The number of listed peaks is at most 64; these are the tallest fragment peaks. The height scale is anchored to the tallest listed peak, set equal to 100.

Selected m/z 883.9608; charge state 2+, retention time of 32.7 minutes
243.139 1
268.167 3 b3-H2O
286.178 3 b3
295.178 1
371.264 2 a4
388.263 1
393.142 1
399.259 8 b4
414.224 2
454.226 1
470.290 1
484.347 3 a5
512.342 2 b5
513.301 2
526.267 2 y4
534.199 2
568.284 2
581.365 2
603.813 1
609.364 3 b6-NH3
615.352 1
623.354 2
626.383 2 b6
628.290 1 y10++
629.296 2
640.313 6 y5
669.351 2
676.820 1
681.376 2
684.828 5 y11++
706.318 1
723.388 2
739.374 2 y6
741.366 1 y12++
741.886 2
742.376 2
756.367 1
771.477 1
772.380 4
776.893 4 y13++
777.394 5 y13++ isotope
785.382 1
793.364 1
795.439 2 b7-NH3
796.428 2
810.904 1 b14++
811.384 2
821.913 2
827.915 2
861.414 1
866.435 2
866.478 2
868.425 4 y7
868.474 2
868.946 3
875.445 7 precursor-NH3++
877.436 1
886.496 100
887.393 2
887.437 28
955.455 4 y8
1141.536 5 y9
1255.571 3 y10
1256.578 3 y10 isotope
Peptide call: ITAIINWSEVNNQHK
Match confidence: near certain
PTMs: none
Formula: C78H123N23O24
Monoisotopic mass: 1765.9111 Da
Explained intensity: 30%
Backbone bonds with an ion: 11 of 14
Measured neutral mass: 1765.907 Da
Residues whose order the peaks leave open: I1-T2, N12-H14

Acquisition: This sample is of Flavobacterium sp. F52 origin. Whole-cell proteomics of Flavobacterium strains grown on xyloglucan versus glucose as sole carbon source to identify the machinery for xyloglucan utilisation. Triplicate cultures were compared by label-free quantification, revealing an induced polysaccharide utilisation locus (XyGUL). Sample details: material: whole cells; medium: minimal A medium with glucose. The sample was digested using trypsin. Instrument of acquisition: Orbitrap Fusion.